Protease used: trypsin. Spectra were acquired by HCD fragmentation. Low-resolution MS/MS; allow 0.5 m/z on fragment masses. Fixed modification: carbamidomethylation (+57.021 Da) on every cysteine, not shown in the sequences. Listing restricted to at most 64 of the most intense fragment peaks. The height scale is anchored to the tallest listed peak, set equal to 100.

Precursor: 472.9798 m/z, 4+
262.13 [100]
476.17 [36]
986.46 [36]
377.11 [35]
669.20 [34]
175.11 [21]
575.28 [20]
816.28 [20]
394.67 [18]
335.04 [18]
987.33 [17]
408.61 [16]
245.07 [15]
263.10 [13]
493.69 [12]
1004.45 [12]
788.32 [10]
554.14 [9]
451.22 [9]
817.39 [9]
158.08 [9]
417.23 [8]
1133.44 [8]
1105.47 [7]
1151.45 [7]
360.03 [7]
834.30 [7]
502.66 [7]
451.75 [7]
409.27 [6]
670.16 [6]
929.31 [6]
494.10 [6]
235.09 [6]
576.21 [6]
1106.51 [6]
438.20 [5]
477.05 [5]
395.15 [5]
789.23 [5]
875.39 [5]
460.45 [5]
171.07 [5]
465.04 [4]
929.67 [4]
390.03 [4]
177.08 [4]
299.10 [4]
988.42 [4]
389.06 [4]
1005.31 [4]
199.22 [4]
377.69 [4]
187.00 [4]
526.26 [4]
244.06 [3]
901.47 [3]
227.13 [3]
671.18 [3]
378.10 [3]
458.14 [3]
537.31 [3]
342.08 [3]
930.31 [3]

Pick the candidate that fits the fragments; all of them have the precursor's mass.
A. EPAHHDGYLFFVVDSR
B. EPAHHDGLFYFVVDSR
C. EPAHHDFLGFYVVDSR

Select C (EPAHHDFLGFYVVDSR).

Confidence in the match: high, 99%
Assignments: 158.08 -> y(1)-NH3, 175.11 -> y(1), 227.13 -> b(2), 244.06 -> y(2)-H2O, 245.07 -> y(2)-NH3, 262.13 -> y(2), 377.11 -> y(3), 408.61 -> b(7)-H2O^2, 417.23 -> b(4)-H2O, 458.14 -> y(4)-H2O, 476.17 -> y(4), 477.05 -> y(4) M+1, 493.69 -> b(9)-H2O^2, 502.66 -> b(9)^2, 554.14 -> b(5)-H2O, 575.28 -> y(5), 669.20 -> b(6)-H2O, 670.16 -> b(6)-H2O M+1, 816.28 -> b(7)-H2O, 817.39 -> b(7)-H2O M+1, 834.30 -> b(7), 986.46 -> b(9)-H2O, 987.33 -> b(9)-H2O M+1, 1004.45 -> b(9), 1005.31 -> b(9) M+1, 1133.44 -> b(10)-H2O, 1151.45 -> b(10)